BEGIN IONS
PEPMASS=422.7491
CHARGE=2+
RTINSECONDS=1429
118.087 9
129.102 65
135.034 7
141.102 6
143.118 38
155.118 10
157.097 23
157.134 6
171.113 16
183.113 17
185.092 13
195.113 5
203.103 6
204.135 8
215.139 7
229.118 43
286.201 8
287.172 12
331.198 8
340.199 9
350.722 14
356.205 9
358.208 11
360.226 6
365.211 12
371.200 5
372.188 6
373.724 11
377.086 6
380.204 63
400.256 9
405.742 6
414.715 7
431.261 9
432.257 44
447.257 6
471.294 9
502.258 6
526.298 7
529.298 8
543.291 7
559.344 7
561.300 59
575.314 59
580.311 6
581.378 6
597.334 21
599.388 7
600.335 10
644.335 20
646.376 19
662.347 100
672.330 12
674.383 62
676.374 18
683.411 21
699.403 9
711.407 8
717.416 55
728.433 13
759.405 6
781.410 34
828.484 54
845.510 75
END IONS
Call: AVVGASGVGK 99%
Modified residues: none
Monoisotopic mass: 843.4814 Da
Precursor error: +2.6 ppm
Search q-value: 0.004
Precursor neutral mass: 843.484 Da
Order not shown by the fragments: A1-V2, G4-A5, G7-V8, G9-K10
Ion assignments: [(129.10, "y1-H2O"), (143.12, "a2"), (171.11, "b2"), (204.14, "y2"), (360.23, "y4"), (447.26, "y5"), (575.31, "y7"), (674.38, "y8")]

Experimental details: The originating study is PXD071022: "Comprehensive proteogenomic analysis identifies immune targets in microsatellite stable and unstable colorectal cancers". Species: Homo sapiens. Sample details: material: primary tumor tissue (colon); clinical group: gastrointestinal stromal tumor; extract: HLA class I peptides (W6/32 immunoprecipitation). Sample preparation did not include digestion with a protease. Instrument used: Orbitrap Ascend.